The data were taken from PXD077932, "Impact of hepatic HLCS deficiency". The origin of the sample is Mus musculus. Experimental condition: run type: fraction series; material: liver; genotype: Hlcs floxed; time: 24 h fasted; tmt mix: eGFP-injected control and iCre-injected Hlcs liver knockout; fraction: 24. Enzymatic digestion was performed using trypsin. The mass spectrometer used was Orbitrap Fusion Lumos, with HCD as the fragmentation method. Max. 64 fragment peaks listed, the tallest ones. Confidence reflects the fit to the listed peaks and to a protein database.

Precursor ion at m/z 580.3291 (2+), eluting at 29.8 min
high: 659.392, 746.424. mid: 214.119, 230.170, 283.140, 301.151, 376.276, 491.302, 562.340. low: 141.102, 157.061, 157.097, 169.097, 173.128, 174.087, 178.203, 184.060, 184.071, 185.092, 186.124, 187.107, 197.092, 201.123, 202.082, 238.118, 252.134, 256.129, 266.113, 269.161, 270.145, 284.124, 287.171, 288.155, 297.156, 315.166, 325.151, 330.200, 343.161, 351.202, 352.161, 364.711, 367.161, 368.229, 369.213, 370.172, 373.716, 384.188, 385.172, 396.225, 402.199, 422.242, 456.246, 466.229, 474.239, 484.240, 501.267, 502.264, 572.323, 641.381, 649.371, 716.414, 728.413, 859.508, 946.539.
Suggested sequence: VNSLSPADK(+229.16), 0.99
PTMs: a TMT 6/10/11-plex tag on K9 | Elemental formula: C47[13C]4H87N12[15N]O17 | Explained intensity: 89% | Backbone bonds with an ion: 7 of 8 | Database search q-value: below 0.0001 | From protein: Presequence protease, mitochondrial (Pitrm1, Q8K411) | Protein positions: 526-534 | Order not shown by the fragments: V1-N2
Fragment matches:
y1 376.276
y2 491.302
y3 562.340
y4 659.392
y4++ 330.200
y5 746.424
y5++ 373.716
y6 859.508
y7 946.539
b2 214.119
b3 301.151
b5 501.267
y4-H2O 641.381
y5-H2O 728.413
y5-H2O++ 364.711
b2-NH3 197.092
b3-H2O 283.140
b3-NH3 284.124
b4-H2O 396.225
b5-NH3 484.240
a2 186.124
int. PA-CO 141.102
int. SP-CO 157.097
int. PA 169.097
int. SL-CO 173.128
int. NS-CO 174.087
int. NS-H2O 184.071
int. SP 185.092
int. SL 201.123
int. NS 202.082
int. SPA-H2O 238.118
int. SPA 256.129
int. SLS-H2O 270.145
int. SLS 288.155
int. NSL-H2O 297.156
int. NSL 315.166
int. LSPA 369.213
int. NSLS 402.199
cleaved tag 230.170